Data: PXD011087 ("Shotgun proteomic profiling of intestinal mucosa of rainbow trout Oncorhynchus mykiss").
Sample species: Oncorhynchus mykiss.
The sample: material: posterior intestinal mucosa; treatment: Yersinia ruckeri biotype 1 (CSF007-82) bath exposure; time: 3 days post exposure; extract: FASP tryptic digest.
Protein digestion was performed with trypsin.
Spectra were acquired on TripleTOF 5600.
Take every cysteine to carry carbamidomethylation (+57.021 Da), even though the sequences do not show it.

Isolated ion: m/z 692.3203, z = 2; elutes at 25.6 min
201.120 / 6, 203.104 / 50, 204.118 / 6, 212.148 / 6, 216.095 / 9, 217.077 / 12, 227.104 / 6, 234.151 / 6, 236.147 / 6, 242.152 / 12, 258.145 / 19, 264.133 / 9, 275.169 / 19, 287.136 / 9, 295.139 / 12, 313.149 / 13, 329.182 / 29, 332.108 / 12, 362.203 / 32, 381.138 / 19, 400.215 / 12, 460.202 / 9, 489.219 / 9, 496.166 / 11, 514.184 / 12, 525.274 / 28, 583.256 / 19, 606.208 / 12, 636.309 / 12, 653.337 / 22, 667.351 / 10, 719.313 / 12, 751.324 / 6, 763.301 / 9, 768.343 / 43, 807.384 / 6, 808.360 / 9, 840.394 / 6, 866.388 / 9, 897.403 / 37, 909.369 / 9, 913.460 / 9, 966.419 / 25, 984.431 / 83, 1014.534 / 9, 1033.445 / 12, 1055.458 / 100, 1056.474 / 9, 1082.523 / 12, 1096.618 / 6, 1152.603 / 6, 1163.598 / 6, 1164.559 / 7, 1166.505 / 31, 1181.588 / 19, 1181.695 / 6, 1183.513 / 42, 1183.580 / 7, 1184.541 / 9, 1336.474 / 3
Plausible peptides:
1. SLQASEDQYSQK (0.99)
Modifications: none
Chemical formula: C57H90N16O24
Calculated monoisotopic mass: 1382.6314 Da
Mass error: -3.9 ppm
Order taken from the database: S1-L2, Q11-K12
Annotation:
- y9, 1055.46
- y8, 984.43
- y6, 768.34
- y10, 1183.51
- y7, 897.40
- y3, 362.20
- y10-NH3, 1166.51
- b3, 329.18
- y4, 525.27
- y8-H2O, 966.42
- y5, 653.34
- y2, 275.17
- y10-H2O²⁺, 583.26
- y2-NH3, 258.15
- internal SED, 332.11
- b4, 400.22
- y5-NH3, 636.31
- internal QAS, 287.14
- internal SQ, 216.10
- y6-NH3, 751.32
- b2, 201.12